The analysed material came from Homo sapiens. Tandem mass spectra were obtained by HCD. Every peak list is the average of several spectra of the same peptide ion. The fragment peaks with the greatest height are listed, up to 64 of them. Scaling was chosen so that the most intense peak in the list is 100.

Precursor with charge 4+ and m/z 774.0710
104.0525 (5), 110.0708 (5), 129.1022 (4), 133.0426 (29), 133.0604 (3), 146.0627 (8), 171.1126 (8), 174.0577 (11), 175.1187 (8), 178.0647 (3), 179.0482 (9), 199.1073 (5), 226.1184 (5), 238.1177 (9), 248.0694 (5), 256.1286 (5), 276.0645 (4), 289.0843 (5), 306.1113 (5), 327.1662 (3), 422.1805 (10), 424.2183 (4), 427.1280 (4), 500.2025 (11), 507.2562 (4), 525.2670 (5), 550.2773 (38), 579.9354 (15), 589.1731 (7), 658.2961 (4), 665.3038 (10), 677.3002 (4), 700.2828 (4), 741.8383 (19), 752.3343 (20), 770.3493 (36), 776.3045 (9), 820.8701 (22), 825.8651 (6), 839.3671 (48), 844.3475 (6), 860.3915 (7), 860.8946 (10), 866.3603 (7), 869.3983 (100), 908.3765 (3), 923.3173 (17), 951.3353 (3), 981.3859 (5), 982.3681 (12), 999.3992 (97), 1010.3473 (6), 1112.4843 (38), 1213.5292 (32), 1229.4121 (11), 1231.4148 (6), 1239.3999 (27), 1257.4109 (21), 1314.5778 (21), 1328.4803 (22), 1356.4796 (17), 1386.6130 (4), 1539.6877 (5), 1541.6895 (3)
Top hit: [Acetyl]-MDC[Carbamidomethyl]C[Carbamidomethyl]ASRSC[Carbamidomethyl]SVPTGPATTIC[Carbamidomethyl]SSDKSC[Carbamidomethyl]R
Confidence: 99%
PTMs: acetylation on the N-terminus, carbamidomethylation on C3, carbamidomethylation on C4, carbamidomethylation on C9, carbamidomethylation on C20 and carbamidomethylation on C26 | Source protein: Keratin-associated protein 3-2 (KRTAP3-2, Q9BYR7) | Residues: 1-27
Peak annotations:
  869.40 y16^2
  999.40 y8
  839.37 y7
  1112.48 y9
  550.28 y4
  770.35 y14^2
  1213.53 y10
  133.04 immonium C(cam)
  1239.40 b10-H2O
  1328.48 a11
  820.87 y15^2
  1257.41 b10
  1314.58 y11
  752.33 y6
  741.84 y13^2
  1356.48 b11
  923.32 b7
  579.94 y16^3
  982.37 y8-NH3
  1229.41 a10
  174.06 b1
  500.20 y8^2
  665.30 y5
  422.18 y3
  860.89 y16-H2O^2 M+1
  238.12 PTG-H2O internal
  146.06 a1
  171.11 PT-CO internal
  175.12 y1
  860.39 y16-H2O^2
  1010.35 b8
  248.07 SC[Carbamidomethyl] internal
  104.05 immonium M
  199.11 PT internal
  981.39 y8-H2O
  226.12 GPA internal
  256.13 PTG internal
  1539.69 y14
  289.08 b2
  525.27 PTGPAT internal
  276.06 DC[Carbamidomethyl] internal
  424.22 PTGPA internal
  327.17 TGPA internal